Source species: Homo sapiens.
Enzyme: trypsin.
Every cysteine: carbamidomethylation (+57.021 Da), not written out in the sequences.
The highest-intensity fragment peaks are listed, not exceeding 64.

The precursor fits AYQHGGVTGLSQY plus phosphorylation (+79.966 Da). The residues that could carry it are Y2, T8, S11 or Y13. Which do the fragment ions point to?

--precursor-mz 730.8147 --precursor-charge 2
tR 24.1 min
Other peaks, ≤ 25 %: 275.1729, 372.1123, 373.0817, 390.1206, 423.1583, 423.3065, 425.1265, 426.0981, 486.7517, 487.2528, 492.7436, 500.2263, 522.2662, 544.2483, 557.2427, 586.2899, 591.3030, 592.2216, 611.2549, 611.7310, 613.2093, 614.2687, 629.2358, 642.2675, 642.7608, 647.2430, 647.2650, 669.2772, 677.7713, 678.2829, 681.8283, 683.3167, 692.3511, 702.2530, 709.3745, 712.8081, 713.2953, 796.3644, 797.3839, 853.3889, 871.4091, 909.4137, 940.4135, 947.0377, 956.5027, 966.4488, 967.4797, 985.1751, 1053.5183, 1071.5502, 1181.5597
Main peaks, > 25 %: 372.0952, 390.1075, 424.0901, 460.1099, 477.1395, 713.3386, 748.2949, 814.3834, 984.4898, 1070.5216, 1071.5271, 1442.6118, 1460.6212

Site assignment: Y13 (AYQHGGVTGLSQY(ph)). ion(s): y2 at 390.1075 and b11 at 1071.5271 | fits: Y13 | does not fit: S11. Judged by y3 at 477.1395, b10 at 984.4898 and b11 at 1071.5271, the fit is to Y13 and not to T8. y3 at 477.1395, b10 at 984.4898 and b11 at 1071.5271: consistent with Y13, not with Y2.

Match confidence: 0.99
What each peak is:
372.0952,y2-H2O
373.0817,y2-NH3
390.1075,y2
460.1099,y3-NH3
477.1395,y3
492.7436,b10²⁺
500.2263,b4
557.2427,b5
614.2687,b6
629.2358,y5-H2O
647.2430,y5
681.8283,parent-H3PO4²⁺
713.3386,b7
748.2949,y6
796.3644,b8-H2O
814.3834,b8
853.3889,b9-H2O
871.4091,b9
956.5027,a10
984.4898,b10
1053.5183,b11-H2O
1071.5271,b11
1181.5597,b12-H2O
1460.6212,parent